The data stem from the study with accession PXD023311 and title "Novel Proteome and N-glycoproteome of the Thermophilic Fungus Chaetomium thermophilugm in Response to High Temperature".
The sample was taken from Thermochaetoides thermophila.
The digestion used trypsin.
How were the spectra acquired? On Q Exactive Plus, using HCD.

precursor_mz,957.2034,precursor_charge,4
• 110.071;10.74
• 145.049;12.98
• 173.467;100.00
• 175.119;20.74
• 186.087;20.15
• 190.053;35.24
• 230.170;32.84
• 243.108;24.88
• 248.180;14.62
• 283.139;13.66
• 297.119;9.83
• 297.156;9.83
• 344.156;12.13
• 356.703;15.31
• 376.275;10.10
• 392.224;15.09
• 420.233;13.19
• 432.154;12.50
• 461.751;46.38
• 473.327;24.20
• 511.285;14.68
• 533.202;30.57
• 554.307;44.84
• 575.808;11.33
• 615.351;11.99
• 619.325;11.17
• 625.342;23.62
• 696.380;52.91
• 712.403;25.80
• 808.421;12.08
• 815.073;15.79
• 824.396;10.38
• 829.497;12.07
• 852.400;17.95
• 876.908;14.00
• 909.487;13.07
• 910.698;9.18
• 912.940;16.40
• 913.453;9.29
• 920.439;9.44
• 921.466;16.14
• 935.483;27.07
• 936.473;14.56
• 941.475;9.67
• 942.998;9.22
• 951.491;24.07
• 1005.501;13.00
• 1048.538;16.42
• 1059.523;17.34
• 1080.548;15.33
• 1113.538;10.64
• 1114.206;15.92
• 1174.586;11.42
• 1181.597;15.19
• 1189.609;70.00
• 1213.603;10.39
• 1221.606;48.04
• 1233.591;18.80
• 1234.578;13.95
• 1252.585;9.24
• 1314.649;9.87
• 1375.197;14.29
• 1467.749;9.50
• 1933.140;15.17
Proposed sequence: [Acetyl]-M[Oxidation]NQTPAQGQGQGQPGQGM[Oxidation]ANRPPNAPSAANVAAPGGAPR
Match probability: 0.90
Other candidates: none found
Chemical formula: C155H249N55O55S2
Calculated monoisotopic mass: 3824.7820 Da
Precursor mass error: +0.7 ppm
Share of listed intensity explained: 38%
Bonds covered: 11 of 38
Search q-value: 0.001
Protein match: Transcription initiation factor TFIID subunit 12 domain-containing protein (CTHT_0016500, G0S2A1)
Organism: Chaetomium thermophilum
Observed mass: 3824.784 Da
Annotated peaks:
mz,ion
175.119,y1
554.307,y6
625.342,y7
696.380,y8
909.487,y10
942.998,y20++
1080.548,y23++
1221.606,y26++
190.053,b1
432.154,b3
533.202,b4
1048.538,y23-CH4SO++
1189.609,y26-CH4SO++
186.087,internal-GGA
243.108,internal-GQG
283.139,internal-GQP
297.156,internal-PAQ
344.156,internal-NQT